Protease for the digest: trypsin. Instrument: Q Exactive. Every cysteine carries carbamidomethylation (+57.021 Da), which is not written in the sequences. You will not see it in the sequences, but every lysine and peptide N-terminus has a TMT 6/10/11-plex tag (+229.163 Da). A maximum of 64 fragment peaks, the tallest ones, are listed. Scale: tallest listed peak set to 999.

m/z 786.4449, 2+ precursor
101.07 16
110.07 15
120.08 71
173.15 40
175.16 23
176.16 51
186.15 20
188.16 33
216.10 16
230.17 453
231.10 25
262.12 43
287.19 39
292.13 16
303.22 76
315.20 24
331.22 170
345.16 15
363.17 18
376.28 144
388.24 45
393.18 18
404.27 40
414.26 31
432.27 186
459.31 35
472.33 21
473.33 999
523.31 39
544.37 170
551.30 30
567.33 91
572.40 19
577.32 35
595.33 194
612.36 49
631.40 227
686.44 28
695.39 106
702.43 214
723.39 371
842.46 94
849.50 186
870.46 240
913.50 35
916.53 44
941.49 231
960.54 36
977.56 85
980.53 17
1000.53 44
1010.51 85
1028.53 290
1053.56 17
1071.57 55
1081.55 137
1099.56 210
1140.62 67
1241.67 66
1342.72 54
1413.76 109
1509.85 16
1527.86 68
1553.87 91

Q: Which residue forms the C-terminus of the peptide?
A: Lysine [K].

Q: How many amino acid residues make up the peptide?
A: 10 residues.

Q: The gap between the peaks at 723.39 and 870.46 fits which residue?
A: That is a gap of 147.07, so it matches phenylalanine (F) (residue mass 147.07).

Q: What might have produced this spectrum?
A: TTYQFASAPK
ID confidence: secure
Alternative assignments: -

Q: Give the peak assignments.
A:
Q immonium	101.07
F immonium	120.08
cleaved tag	230.17
YQ internal	292.13
a1	303.22
b1	331.22
y1	376.28
TYQ internal	393.18
a2	404.27
b2-H2O	414.26
b2	432.27
y2	473.33
y3	544.37
a3	567.33
b3-H2O	577.32
b3	595.33
y4	631.40
a4	695.39
y5	702.43
b4	723.39
a5	842.46
y6	849.50
b5	870.46
a6	913.50
b6	941.49
y7-NH3	960.54
y7	977.56
a7	1000.53
b7-H2O	1010.51
b7	1028.53
a8	1071.57
b8-H2O	1081.55
b8	1099.56
y8	1140.62
y9	1241.67

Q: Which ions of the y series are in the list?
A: y1, y2, y3, y4, y5, y6, y7, y8 and y9.

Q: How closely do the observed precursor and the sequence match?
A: Using the theoretical m/z of 786.4453, one obtains an error of -0.5 ppm.